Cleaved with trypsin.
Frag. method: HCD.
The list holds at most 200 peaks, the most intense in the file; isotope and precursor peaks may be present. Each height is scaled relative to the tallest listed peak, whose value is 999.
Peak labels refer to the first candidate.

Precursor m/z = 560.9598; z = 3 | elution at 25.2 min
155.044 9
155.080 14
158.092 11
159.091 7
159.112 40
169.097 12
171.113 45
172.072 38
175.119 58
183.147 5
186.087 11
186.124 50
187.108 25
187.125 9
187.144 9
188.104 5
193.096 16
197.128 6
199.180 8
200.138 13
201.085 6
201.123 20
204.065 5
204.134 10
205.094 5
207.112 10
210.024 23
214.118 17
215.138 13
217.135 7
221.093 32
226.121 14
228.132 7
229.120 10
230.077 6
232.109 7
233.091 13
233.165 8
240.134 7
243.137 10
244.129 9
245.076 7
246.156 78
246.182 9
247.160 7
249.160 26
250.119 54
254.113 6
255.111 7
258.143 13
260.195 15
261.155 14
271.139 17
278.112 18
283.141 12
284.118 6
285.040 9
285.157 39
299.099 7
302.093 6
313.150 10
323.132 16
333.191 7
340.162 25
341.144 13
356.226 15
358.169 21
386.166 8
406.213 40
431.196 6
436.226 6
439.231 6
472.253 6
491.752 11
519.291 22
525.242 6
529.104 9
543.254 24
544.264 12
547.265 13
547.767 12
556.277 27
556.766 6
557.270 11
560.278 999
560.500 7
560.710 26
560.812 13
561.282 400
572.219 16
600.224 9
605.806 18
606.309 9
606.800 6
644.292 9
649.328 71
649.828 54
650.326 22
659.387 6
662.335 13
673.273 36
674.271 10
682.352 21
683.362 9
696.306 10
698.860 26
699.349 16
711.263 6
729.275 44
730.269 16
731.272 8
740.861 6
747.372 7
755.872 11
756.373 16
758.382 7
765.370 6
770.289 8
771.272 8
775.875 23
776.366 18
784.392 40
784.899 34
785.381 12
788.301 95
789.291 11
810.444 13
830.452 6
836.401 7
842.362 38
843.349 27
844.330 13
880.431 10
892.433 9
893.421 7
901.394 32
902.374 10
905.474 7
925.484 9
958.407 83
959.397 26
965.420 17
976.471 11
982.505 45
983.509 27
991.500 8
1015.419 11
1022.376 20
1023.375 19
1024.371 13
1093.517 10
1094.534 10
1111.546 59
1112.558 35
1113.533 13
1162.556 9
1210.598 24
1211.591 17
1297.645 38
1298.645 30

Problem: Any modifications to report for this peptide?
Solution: Yes, report carbamidomethylation on C13.

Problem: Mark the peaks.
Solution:
  246.182 y(2)+
  406.213 y(3)+
  519.291 y(4)+
  682.352 y(5)+
  810.444 y(6)+
  925.484 y(7)+
  982.505 y(8)+
  491.752 y(8)++
  1111.546 y(9)+
  556.277 y(9)++
  1210.598 y(10)+
  605.806 y(10)++
  1297.645 y(11)+
  649.328 y(11)++
  698.860 y(12)++
  755.872 y(13)++
  784.392 y(14)++
  171.113 b(2)+
  285.157 b(3)+
  756.373 b(8)+
  1162.556 b(11)+
  1093.517 y(9)-H2O+
  1094.534 y(9)-NH3+
  547.265 y(9)-H2O++
  747.372 y(13)-NH3++
  775.875 y(14)-NH3++
  271.139 internal GNV
  547.767 y(9)-H2O++ iso1
  606.309 y(10)++ iso1
  649.828 y(11)++ iso1
  650.326 y(11)++ iso2
  784.899 y(14)++ iso1
  983.509 y(8)+ iso1
  1112.558 y(9)+ iso1
  1298.645 y(11)+ iso1

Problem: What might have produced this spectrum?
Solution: {"LGNVSVEGDKYIC(+57.02)VK": "99%"}

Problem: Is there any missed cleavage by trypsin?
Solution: missed=1; after K10.

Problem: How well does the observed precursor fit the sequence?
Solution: Calculated m/z 560.9590 implies an error of +1.4 ppm.

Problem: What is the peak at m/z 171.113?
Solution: The peak at m/z 171.113 is the ion b(2)+, which here means the first 2 residues (LG), charge 1+.

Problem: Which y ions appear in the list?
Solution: y2, y3, y4, y5, y6, y7, y8, y9, y10, y11, y12, y13 and y14.